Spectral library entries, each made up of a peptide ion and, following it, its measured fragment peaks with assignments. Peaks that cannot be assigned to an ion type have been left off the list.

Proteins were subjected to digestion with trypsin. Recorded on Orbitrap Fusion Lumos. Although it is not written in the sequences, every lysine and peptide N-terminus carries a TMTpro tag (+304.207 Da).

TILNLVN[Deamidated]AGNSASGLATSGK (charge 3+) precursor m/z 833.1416
958.624 [100] (b6)
746.472 [82] (b4)
859.556 [77] (b5)
508.341 [74] (y2)
696.420 [73] (y4)
595.373 [65] (y3)
767.457 [63] (y5)
632.429 [34] (b3)
519.347 [28] (b2)
1144.685 [25] (b8)
451.319 [23] (y1)
937.563 [17] (y7)
1024.591 [15] (y8)
1073.650 [14] (b7)
358.135 [13] (internal N[Deamidated]AGN)
749.448 [13] (y5-H2O)
406.263 [12] (b1)
305.214 [7] (cleaved tag)
1201.720 [7] (b9)
1006.584 [6] (y8-H2O)
375.227 [6] (y5-H2O^2+)
330.140 [6] (internal AGNS)
880.541 [6] (y6)
491.351 [6] (a2)
930.629 [5] (a6)
941.599 [5] (b6-NH3)
1182.666 [4] (y10)
259.103 [4] (internal GNS)
919.560 [4] (y7-H2O)
329.182 [4] (internal ASGL)
1315.748 [4] (b10)
202.082 [4] (internal NS)
258.145 [3] (internal SGL)
678.406 [3] (y4-H2O)
Confidence: 99%